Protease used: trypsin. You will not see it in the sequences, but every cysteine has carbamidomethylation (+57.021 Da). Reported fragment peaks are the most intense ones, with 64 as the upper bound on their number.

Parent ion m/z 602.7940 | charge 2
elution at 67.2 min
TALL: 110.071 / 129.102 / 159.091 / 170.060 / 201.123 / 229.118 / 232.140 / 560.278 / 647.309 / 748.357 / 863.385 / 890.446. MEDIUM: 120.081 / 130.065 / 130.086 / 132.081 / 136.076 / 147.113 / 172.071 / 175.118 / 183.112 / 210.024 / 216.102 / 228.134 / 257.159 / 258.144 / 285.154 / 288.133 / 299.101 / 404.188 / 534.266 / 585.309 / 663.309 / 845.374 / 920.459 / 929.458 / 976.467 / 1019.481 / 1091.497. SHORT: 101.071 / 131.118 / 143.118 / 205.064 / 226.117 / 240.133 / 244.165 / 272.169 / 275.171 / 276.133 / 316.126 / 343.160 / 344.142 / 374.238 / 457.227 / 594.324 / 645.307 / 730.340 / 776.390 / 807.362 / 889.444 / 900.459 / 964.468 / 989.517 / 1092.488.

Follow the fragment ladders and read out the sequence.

From precursor m/z 602.7940 and charge 2+, the neutral mass comes to 1203.573 Da.

y series, reading in from the C-terminus, initial value water plus a proton (19.018):
y1 175.118: +156.100 = R
y2 232.140: +57.022 = G
y4 404.188: +172.048 = a gap that could be D + G
y 560.278: +156.090 = a gap that could be R, or G + V
y 647.309: +87.031 = S
y 748.357: +101.048 = T
y 863.385: +115.028 = D
y 976.467: +113.082 = L/I
y 1091.497: +115.030 = D
Final y -> MH+: 113.08 = L/I

Starting from a proton (1.007), the b series reads from the N-terminus:
b2 229.118: +228.111 = a gap that could be D + L/I, or E + V, or M + P
b4 457.227: +228.109 = a gap that could be D + L/I, or E + V, or M + P
b6 645.307: +188.080 = a gap that could be G + M, or S + T

The steps fix LDLDTS<gap 156.090><gap 172.048>GR, where a mass stands for residues that they leave open. I and L are not distinguished.

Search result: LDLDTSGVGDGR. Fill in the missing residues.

The gap of 156.090 is GV, calculated 156.090.
The gap of 172.048 is GD, calculated 172.048.
Total: 1203.573 Da calculated, 1203.573 Da from the precursor.

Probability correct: 0.99
Peaks accounted for:
mz,ion
748.357,y8
229.118,b2
863.385,y9
232.140,y2
647.309,y7
201.123,a2
560.278,y6
976.467,y10
404.188,y4
1091.497,y11
845.374,y9-H2O
175.118,y1
344.142,internal-DLD
645.307,b6
457.227,b4
730.340,y8-H2O
Probable co-eluting peptide: WENLECVQK (2+, m/z 603.29): y1 147.113, y2 275.171, b2 316.126, y3 374.238, y4 534.266, y5 663.309, y6 776.390, y8 1019.481